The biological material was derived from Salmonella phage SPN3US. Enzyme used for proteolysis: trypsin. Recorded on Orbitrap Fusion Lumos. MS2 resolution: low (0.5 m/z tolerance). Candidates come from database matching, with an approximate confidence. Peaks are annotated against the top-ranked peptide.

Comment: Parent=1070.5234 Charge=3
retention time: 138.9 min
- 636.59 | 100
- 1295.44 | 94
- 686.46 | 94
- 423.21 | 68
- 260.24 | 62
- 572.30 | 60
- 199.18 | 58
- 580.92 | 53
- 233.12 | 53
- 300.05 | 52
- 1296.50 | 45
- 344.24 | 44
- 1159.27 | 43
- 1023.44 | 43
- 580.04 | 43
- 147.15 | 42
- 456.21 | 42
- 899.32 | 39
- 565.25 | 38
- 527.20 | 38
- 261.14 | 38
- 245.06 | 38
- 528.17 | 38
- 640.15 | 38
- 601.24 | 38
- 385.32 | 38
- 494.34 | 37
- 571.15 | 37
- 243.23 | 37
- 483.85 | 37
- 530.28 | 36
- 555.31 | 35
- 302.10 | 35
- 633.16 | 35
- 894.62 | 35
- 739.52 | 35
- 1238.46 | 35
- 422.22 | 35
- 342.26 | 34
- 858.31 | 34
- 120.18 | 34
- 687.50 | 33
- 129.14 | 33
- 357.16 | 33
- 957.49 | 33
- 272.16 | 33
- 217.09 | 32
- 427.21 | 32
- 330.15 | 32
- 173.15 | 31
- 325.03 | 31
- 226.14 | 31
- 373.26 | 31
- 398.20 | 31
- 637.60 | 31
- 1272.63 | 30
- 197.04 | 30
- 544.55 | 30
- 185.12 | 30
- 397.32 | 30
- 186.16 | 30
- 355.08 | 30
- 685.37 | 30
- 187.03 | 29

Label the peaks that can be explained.
- 120.18: F immonium
- 147.15: y1
- 233.12: a2
- 260.24: y2
- 423.21: y3
- 494.34: y4
- 565.25: y5
- 633.16: b5
- 858.31: b7
- 894.62: y8
- 1023.44: y9
- 1238.46: y12
- 1272.63: b11
- 1295.44: y13
- 1296.50: y13+i

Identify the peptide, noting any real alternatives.
LFQEDPQTEAIVMIGEIGGSAEEEAAAYIK - 99%

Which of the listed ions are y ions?
y1, y2, y3, y4, y5, y8, y9, y12 and y13.

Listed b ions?
b5, b7 and b11.

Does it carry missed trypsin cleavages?
Zero.

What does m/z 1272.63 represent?
For m/z 1272.63, the assignment is b11: the first 11 residues (LFQEDPQTEAI), charge 1+.